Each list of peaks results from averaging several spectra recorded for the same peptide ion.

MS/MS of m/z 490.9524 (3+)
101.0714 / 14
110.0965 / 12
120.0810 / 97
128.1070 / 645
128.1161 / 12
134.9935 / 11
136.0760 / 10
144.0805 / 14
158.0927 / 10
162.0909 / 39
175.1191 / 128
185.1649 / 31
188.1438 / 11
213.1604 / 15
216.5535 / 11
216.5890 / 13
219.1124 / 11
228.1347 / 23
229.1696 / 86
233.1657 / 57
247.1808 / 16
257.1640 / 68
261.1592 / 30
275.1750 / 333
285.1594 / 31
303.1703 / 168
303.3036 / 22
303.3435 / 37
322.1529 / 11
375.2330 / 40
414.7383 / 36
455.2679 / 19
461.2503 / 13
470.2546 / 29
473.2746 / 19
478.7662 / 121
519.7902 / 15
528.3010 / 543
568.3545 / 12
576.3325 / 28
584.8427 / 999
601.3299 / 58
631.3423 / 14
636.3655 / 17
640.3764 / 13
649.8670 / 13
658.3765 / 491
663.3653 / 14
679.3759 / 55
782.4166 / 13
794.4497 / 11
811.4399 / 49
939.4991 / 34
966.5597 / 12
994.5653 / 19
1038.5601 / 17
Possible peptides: {"(ac)-LFIVQARPETVR": 0.99}
Modifications: acetylation on the N-terminus | Chemical formula: C67H111N19O18 | Monoisotopic mass: 1469.8354 Da | Explained intensity: 89% | Cleavages seen: 8 of 11 | Protein's organism: Escherichia coli
Labelled peaks:
101.0714: immonium Q
120.0810: immonium F
128.1070: a1
158.0927: y1-NH3
175.1191: y1
185.1649: internal IV-CO
213.1604: internal IV
228.1347: internal VQ
233.1657: internal FI-CO
257.1640: y2-NH3
261.1592: internal FI
275.1750: a2
285.1594: b2-H2O
303.1703: b2
375.2330: y3
414.7383: y7++
455.2679: internal VQAR
470.2546: y8-NH3++
478.7662: y8++
519.7902: y9-NH3++
528.3010: y9++
576.3325: y10-NH3++
584.8427: y10++
601.3299: y5
649.8670: y11-NH3++
658.3765: y11++
811.4399: y7-NH3
939.4991: y8-NH3
1038.5601: y9-NH3

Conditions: Taxonomy: Escherichia coli. The data were collected using HCD fragmentation.